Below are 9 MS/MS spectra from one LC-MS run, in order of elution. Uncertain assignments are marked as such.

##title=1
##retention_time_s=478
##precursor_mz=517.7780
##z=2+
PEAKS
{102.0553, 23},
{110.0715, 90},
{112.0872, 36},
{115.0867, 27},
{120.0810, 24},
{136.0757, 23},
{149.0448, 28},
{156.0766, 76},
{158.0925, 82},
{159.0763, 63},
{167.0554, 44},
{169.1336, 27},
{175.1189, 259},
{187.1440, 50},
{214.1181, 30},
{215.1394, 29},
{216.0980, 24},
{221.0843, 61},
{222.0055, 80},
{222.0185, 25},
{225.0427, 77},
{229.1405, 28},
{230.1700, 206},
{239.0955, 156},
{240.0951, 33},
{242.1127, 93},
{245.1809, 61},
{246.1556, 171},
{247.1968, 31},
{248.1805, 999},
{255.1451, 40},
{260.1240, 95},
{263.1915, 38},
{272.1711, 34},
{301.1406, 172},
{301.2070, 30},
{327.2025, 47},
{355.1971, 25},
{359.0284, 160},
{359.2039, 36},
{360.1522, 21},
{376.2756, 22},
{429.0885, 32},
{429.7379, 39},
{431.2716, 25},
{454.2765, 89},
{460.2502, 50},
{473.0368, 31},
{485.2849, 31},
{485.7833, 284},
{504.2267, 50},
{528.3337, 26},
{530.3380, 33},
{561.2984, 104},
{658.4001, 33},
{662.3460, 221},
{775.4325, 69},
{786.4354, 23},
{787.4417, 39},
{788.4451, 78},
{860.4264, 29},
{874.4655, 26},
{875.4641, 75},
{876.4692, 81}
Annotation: y1 at 175.1189; y2 at 272.1711; y3 at 359.2039; y4 at 460.2502; y5 at 561.2984; y6 at 662.3460; y7 at 775.4325; y8 at 876.4692; b2 at 159.0763; b3 at 260.1240; y1-NH3 at 158.0925; y2-NH3 at 255.1451; y8-H2O++ at 429.7379; b3-H2O at 242.1127; b4-H2O at 355.1971; imm(R-NH3) at 112.0872
Leading candidate: TGTLTTTSPR
Match confidence: 0.99
Monoisotopic mass: 1033.5404 Da

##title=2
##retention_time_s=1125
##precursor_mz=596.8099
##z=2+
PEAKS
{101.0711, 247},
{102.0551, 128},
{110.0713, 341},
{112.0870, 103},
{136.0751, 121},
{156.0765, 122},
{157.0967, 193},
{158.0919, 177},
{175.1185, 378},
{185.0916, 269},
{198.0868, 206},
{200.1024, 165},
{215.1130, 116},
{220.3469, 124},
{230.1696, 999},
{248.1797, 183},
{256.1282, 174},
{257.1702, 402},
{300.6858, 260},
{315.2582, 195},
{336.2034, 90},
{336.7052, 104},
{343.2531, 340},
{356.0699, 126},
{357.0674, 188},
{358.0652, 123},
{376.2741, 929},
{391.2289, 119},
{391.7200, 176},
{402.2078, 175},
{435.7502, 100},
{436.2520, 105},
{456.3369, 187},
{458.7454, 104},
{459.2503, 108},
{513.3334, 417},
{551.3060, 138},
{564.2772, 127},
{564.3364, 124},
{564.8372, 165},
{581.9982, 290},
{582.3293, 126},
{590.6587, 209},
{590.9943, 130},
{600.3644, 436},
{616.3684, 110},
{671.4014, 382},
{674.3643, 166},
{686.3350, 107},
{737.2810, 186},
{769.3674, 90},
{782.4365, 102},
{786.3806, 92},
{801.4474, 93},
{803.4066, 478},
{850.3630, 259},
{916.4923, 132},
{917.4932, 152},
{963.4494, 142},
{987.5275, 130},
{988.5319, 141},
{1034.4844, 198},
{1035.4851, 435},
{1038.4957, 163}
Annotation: y1 at 175.1185; y6 at 737.2810; y7 at 850.3630; b1 at 343.2531; b2 at 456.3369; b3 at 616.3684; b5 at 801.4474; y1-NH3 at 158.0919; y2-NH3 at 215.1130; a1 at 315.2582; imm(Q) at 101.0711; imm(R-NH3) at 112.0870; tag ion at 230.1696
Leading candidate: [+229.1629]-LIC[+57.0215]QGC[+57.0215]GR
Match confidence: 0.99
Monoisotopic mass: 1191.6055 Da
Specificity: one end was not made by the enzyme

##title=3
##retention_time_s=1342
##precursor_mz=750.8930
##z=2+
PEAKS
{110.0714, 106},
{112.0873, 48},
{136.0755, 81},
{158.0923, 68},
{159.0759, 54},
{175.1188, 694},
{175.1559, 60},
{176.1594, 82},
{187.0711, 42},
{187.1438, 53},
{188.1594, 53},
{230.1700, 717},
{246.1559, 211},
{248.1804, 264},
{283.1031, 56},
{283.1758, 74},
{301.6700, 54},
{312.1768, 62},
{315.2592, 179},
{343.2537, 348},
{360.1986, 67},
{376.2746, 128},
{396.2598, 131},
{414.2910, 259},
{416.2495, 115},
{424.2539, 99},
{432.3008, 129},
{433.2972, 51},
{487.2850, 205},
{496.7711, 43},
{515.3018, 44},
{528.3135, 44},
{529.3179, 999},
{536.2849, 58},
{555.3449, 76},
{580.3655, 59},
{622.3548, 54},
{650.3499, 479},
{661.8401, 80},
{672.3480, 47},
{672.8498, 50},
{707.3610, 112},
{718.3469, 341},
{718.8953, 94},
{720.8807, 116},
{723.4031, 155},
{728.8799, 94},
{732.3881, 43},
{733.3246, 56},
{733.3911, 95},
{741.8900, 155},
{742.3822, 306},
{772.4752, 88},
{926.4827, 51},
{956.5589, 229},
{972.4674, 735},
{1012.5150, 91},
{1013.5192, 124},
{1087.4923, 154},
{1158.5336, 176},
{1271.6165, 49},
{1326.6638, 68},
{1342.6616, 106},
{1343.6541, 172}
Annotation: y1 at 175.1188; y2 at 312.1768; y9 at 972.4674; y10 at 1087.4923; y11 at 1158.5336; b1 at 343.2537; b2 at 414.2910; b3 at 529.3179; b11 at 1326.6638; y1-NH3 at 158.0923; a1 at 315.2592; prec-H2O++ at 741.8900; prec-NH3++ at 742.3822; internal-TG at 159.0759; internal-AN[+0.9840] at 187.0711; imm(H) at 110.0714; imm(R-NH3) at 112.0873; tag ion at 230.1700
Leading candidate: [+229.1629]-LAN[+0.9840]GNIMTGSHR
Match confidence: 0.50
Could also be: none of these [0.50]

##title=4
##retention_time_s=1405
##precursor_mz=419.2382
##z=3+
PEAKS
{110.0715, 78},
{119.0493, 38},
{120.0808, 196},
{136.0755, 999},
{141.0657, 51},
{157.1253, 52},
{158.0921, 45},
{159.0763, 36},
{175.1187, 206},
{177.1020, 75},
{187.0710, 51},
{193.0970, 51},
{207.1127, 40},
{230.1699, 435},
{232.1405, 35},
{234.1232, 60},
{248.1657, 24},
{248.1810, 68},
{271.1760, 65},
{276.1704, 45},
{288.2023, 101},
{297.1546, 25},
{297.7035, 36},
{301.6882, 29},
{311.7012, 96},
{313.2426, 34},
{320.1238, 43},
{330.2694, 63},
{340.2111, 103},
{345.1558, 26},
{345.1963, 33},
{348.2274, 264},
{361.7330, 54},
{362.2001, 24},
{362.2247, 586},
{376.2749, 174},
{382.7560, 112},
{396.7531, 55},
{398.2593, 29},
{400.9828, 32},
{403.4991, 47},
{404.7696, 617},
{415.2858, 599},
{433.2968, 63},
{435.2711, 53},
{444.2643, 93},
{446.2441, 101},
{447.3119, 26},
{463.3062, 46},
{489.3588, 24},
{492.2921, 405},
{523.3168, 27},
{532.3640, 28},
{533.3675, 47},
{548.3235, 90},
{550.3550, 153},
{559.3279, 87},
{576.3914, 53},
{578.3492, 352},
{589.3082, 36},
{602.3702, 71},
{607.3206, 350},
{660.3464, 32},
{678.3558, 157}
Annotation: y1 at 175.1187; y2 at 288.2023; y3 at 435.2711; y4 at 492.2921; y5 at 607.3206; y6 at 678.3558; b2 at 415.2858; b3 at 578.3492; y1-NH3 at 158.0921; y2-NH3 at 271.1760; y5-H2O at 589.3082; y6-H2O at 660.3464; b2-NH3 at 398.2593; a1 at 330.2694; a3 at 550.3550; internal-AD-CO at 159.0763; internal-AD at 187.0710; internal-DGF at 320.1238; imm(F) at 120.0808; imm(Y) at 136.0755; tag ion at 230.1699
Leading candidate: K[+229.1629]GYADGFLR
Match confidence: 0.98
Monoisotopic mass: 1254.6924 Da

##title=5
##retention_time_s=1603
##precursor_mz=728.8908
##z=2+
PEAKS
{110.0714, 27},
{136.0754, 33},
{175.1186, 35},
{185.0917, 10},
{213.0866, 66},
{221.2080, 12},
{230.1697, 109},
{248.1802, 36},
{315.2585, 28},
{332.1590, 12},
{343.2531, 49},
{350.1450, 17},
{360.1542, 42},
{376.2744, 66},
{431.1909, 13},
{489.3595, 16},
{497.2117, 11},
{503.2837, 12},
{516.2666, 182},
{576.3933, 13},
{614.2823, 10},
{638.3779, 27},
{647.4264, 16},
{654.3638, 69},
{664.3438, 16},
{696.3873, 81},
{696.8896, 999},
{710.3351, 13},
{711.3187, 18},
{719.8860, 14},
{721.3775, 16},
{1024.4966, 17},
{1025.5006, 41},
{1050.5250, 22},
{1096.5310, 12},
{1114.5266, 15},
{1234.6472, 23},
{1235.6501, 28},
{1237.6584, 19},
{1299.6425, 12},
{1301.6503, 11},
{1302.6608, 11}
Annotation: y1 at 376.2744; y2 at 489.3595; y3 at 576.3933; y4 at 647.4264; y7 at 1114.5266; b1 at 343.2531; b2 at 503.2837; y7-CH4SO at 1050.5250; a1 at 315.2585; prec-CH4SO++ at 696.8896; prec-H2O++ at 719.8860; tag ion at 230.1697
Leading candidate: [+229.1629]-IC[+57.0215]C[+57.0215]M[+15.9949]ASLK[+229.1629]
Match confidence: 0.90
Monoisotopic mass: 1455.7654 Da
Specificity: one end was not made by the enzyme

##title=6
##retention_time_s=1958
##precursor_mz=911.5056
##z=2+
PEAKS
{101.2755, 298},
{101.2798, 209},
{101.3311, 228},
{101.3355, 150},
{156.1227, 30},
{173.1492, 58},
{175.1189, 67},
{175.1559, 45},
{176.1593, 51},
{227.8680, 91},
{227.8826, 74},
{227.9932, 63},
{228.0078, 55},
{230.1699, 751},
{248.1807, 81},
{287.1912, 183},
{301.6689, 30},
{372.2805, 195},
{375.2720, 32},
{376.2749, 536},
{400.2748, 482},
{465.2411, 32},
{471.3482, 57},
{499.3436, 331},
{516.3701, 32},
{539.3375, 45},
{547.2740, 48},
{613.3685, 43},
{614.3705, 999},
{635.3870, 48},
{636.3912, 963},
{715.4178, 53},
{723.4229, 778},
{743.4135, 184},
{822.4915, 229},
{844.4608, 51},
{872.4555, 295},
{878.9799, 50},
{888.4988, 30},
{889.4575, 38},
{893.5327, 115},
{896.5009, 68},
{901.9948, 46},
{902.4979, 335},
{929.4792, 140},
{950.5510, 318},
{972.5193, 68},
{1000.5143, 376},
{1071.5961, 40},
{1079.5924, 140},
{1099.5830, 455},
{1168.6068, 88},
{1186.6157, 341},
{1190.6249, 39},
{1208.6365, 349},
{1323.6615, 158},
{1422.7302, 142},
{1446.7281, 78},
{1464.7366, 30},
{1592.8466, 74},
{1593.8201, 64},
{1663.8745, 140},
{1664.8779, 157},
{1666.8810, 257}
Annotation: y1 at 376.2749; y2 at 539.3375; y3 at 636.3912; y4 at 723.4229; y5 at 822.4915; y6 at 893.5327; y7 at 950.5510; y8 at 1079.5924; y9 at 1208.6365; y10 at 1323.6615; y11 at 1422.7302; b1 at 287.1912; b2 at 400.2748; b3 at 499.3436; b4 at 614.3705; b5 at 743.4135; b6 at 872.4555; b7 at 929.4792; b8 at 1000.5143; b9 at 1099.5830; b10 at 1186.6157; b12 at 1446.7281; y9-H2O at 1190.6249; b10-H2O at 1168.6068; a2 at 372.2805; a3 at 471.3482; a5 at 715.4178; a6 at 844.4608; a8 at 972.5193; prec-H2O++ at 902.4979; tag ion at 230.1699
Leading candidate: [+229.1629]-GIVDEEGAVSPYK[+229.1629]
Match confidence: 0.99
Monoisotopic mass: 1820.9926 Da
Specificity: one end was not made by the enzyme

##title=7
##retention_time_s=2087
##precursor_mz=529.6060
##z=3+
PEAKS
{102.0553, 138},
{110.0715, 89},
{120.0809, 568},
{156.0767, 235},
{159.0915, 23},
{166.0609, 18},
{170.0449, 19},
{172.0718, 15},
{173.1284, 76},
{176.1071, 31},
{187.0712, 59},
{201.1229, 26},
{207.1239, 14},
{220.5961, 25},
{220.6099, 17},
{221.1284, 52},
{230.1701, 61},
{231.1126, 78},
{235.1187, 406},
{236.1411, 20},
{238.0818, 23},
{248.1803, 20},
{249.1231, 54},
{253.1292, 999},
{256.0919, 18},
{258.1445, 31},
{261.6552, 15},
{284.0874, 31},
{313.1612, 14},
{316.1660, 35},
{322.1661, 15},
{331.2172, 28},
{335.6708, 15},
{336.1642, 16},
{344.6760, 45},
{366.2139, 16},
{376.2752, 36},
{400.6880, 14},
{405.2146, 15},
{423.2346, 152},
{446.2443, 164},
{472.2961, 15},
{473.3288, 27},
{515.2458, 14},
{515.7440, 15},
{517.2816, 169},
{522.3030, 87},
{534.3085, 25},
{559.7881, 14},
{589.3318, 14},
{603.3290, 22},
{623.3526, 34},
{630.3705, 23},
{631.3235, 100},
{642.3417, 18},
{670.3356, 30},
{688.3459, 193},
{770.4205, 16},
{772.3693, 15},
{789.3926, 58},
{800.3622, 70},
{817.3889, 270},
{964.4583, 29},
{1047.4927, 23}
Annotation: y1 at 156.0767; y2 at 253.1292; y3 at 366.2139; y4 at 423.2346; y5 at 522.3030; y5++ at 261.6552; y6 at 623.3526; y7 at 770.4205; b1 at 331.2172; b2 at 446.2443; b3 at 517.2816; b4 at 631.3235; b5 at 688.3459; b6 at 817.3889; b7 at 964.4583; y2-H2O at 235.1187; b5-H2O at 670.3356; b6-NH3 at 800.3622; b8-H2O at 1047.4927; a4 at 603.3290; a6 at 789.3926; internal-NG at 172.0718; internal-TV-CO at 173.1284; internal-DA at 187.0712; internal-TV at 201.1229; internal-FT-CO at 221.1284; internal-FT-H2O at 231.1126; internal-FT at 249.1231; internal-TVG at 258.1445; internal-FTVG at 405.2146; imm(E) at 102.0553; imm(H) at 110.0715; imm(F) at 120.0809; tag ion at 230.1701
Leading candidate: [+229.1629]-TDANGEFTVGIPH
Match confidence: 0.99
Monoisotopic mass: 1585.7939 Da
Specificity: one end was not made by the enzyme

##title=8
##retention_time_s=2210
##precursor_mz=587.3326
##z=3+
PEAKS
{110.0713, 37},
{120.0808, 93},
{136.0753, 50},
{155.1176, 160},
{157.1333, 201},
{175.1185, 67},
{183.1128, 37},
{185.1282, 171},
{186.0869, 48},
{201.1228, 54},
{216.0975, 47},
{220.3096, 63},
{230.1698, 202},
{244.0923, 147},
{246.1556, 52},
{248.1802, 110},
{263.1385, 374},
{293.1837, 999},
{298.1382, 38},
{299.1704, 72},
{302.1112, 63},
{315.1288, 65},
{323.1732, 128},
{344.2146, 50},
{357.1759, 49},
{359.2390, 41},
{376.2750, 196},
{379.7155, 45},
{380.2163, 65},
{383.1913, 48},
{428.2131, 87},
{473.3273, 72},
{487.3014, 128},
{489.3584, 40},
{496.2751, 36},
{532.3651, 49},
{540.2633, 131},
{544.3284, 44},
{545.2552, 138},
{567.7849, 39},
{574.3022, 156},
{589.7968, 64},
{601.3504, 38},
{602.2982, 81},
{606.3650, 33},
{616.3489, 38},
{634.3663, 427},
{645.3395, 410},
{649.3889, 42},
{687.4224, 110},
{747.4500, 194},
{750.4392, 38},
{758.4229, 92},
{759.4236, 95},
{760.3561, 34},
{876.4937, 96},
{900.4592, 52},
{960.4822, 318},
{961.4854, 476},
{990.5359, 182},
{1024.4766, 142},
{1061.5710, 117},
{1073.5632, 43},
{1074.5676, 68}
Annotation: y1 at 376.2750; y2 at 487.3014; y4 at 687.4224; y4++ at 344.2146; b3 at 574.3022; b4 at 645.3395; b5 at 758.4229; b7 at 960.4822; b8 at 1073.5632; tag ion at 230.1698
Leading candidate: [+229.1629]-TNEAISDIVTE[-18.0106]K[+229.1629]
Match confidence: 0.65
Could also be: [+229.1629]-TNEAISDIVT[-18.0106]EK[+229.1629] [0.20]; none of these [0.15]
The fragments leave the site open.

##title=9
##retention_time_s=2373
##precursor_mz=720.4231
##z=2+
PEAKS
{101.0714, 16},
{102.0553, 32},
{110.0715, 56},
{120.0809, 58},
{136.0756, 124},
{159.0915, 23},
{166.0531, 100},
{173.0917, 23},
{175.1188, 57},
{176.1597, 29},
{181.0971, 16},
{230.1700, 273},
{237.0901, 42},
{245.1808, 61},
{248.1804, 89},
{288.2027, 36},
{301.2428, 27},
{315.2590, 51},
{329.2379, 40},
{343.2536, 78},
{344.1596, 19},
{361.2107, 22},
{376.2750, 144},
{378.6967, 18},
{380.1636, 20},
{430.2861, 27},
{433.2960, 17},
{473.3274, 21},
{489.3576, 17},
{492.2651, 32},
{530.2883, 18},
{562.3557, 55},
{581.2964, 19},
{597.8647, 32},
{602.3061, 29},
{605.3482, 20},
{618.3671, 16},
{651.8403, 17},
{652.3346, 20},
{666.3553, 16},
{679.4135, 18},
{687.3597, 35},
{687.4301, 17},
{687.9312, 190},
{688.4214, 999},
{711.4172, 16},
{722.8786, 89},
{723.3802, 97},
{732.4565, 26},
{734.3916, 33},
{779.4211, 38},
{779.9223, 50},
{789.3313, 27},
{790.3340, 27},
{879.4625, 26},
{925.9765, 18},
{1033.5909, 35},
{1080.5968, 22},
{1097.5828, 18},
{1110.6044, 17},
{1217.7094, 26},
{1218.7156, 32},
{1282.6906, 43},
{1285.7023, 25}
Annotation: y1 at 376.2750; y2 at 562.3557; y7 at 1097.5828; b1 at 343.2536; b2 at 430.2861; b4 at 618.3671; y7-CH4SO at 1033.5909; a1 at 315.2590; prec-CH4SO++ at 688.4214; prec-H2O++ at 711.4172; imm(W) at 159.0915; tag ion at 230.1700
Leading candidate: [+229.1629]-ISSTM[+15.9949]LWK[+229.1629]
Match confidence: 0.70
Could also be: none of these [0.30]

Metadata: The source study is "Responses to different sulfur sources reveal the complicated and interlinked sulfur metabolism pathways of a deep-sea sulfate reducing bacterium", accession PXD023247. The biological source of the sample is Oceanidesulfovibrio marinus. Recorded for this sample: run type: fraction series; strain: CS1; material: cells. Proteins were cut into peptides with trypsin. Fragmentation was carried out by HCD, with Q Exactive Plus as the instrument.